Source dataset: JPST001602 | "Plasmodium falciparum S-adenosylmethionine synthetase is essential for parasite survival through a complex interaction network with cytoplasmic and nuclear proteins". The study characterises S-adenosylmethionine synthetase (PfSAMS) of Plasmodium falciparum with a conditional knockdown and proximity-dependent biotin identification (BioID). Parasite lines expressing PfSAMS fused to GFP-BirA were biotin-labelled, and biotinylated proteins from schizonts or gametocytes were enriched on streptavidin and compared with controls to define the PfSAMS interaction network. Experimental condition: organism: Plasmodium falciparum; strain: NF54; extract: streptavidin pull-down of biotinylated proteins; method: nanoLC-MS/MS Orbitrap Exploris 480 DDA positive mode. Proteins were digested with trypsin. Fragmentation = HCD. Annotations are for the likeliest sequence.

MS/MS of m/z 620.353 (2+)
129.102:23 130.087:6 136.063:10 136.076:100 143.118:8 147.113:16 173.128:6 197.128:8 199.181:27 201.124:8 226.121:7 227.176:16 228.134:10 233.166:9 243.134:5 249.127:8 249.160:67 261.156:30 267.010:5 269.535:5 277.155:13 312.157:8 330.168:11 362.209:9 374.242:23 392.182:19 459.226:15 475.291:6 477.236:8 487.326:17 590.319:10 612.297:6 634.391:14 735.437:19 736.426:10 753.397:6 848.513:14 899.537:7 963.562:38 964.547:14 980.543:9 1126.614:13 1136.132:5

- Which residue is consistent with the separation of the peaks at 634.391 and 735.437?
  The gap comes to 101.046. The residue that fits is threonine (T), residue mass 101.048.

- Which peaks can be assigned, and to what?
  147.11,y1
261.16,y2
374.24,y3
487.33,y4
634.39,y5
735.44,y6
963.56,y8
1126.61,y9
277.16,b2
392.18,b3
129.10,y1-18
130.09,y1-17
249.16,a2
199.18,IL-28 internal
227.18,IL internal
228.13,LN internal
312.16,DLT-18 internal
330.17,DLT internal
362.21,LTF internal
475.29,LTFI internal
477.24,DLTF internal
136.08,immonium Y

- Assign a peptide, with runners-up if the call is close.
  IYDLTFILNK
Match confidence: 0.99

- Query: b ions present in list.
  b2 and b3.

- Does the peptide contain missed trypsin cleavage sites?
  No.

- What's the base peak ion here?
  m/z 136.076 is identified as immonium Y, representing the immonium ion of tyrosine.